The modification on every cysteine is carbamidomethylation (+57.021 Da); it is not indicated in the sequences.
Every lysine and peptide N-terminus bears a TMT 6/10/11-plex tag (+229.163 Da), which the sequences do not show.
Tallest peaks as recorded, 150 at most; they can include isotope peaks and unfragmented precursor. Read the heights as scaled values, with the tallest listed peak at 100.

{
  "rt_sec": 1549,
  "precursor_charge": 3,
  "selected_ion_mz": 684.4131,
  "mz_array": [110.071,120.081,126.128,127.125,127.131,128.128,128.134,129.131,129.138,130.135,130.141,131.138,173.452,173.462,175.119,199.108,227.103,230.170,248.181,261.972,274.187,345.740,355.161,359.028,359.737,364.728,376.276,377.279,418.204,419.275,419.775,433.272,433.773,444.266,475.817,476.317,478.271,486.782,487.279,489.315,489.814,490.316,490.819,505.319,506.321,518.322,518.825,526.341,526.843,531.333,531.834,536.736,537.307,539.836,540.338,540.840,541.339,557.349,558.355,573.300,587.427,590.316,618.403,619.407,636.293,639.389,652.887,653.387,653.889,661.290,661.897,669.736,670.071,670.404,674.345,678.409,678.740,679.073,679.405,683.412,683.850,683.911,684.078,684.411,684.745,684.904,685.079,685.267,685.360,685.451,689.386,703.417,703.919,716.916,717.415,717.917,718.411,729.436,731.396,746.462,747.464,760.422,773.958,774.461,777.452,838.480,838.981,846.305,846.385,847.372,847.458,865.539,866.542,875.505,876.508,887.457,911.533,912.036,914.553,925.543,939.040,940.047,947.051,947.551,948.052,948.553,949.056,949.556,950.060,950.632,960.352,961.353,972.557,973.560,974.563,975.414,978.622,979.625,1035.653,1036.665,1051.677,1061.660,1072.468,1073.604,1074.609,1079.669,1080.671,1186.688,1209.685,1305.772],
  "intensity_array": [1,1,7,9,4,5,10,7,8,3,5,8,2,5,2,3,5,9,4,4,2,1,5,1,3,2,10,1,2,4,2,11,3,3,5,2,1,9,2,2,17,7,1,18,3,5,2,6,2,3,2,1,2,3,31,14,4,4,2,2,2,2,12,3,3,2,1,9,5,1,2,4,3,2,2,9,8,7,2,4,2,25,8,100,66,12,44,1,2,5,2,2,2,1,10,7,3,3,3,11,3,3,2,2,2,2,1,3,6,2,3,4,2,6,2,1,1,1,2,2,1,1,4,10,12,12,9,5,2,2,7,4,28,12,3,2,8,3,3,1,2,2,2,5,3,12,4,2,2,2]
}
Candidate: KMFLTPEQIEK
ID confidence: very high
Modified residues: only the fixed ones
Mass error: +3.4 ppm
Share of listed intensity explained: 71%
Backbone bonds with an ion: 10 of 10
Source protein: Thioredoxin domain-containing protein 3 (NME8, Q8N427)
Location: 485-495
Species: Homo sapiens
Peak identities: {"120.081": "immonium F", "126.128": "tag reporter", "127.125": "tag reporter", "127.131": "tag reporter", "128.128": "tag reporter", "128.134": "tag reporter", "129.131": "tag reporter", "129.138": "tag reporter", "130.135": "tag reporter", "130.141": "tag reporter", "131.138": "tag reporter", "199.108": "int. TP", "227.103": "int. PE", "230.170": "cleaved tag", "355.161": "int. PEQ", "359.737": "b2++", "364.728": "y4-H2O++", "376.276": "y1+", "377.279": "y1+ isotope", "433.272": "b3++", "433.773": "b3++ isotope", "478.271": "y6-NH3++", "486.782": "y6++", "487.279": "y6++ isotope", "489.814": "b4++", "490.316": "b4++ isotope", "490.819": "b4++ 2nd isotope", "505.319": "y2+", "506.321": "y2+ isotope", "531.333": "b5-H2O++", "531.834": "b5-H2O++ isotope", "537.307": "y7++", "540.338": "b5++", "540.840": "b5++ isotope", "541.339": "b5++ 2nd isotope", "587.427": "b1+", "618.403": "y3+", "619.407": "y3+ isotope", "653.387": "b7++", "653.889": "b7++ isotope", "678.409": "precursor-H2O+++", "678.740": "precursor-H2O+++ isotope", "679.073": "precursor-H2O+++ 2nd isotope", "679.405": "precursor-H2O+++ 3rd isotope", "684.411": "precursor+++", "684.745": "precursor+++ isotope", "685.079": "precursor+++ 2nd isotope", "717.415": "b8++", "717.917": "b8++ isotope", "729.436": "y4-NH3+", "746.462": "y4+", "747.464": "y4+ isotope", "773.958": "b9++", "774.461": "b9++ isotope", "838.480": "b10++", "838.981": "b10++ isotope", "865.539": "b3+", "866.542": "b3+ isotope", "875.505": "y5+", "876.508": "y5+ isotope", "950.632": "a4+", "972.557": "y6+", "973.560": "y6+ isotope", "974.563": "y6+ 2nd isotope", "978.622": "b4+", "979.625": "b4+ isotope", "1051.677": "a5+", "1061.660": "b5-H2O+", "1073.604": "y7+", "1074.609": "y7+ isotope", "1079.669": "b5+", "1080.671": "b5+ isotope", "1186.688": "y8+", "1305.772": "b7+"}

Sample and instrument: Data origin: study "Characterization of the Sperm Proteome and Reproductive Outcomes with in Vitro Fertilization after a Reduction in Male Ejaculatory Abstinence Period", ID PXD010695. The sample was prepared from Homo sapiens. The sample: material: sperm from semen; clinical group: normal. The digest was prepared with trypsin. The instrument in this experiment was Orbitrap Fusion; ions were fragmented by HCD.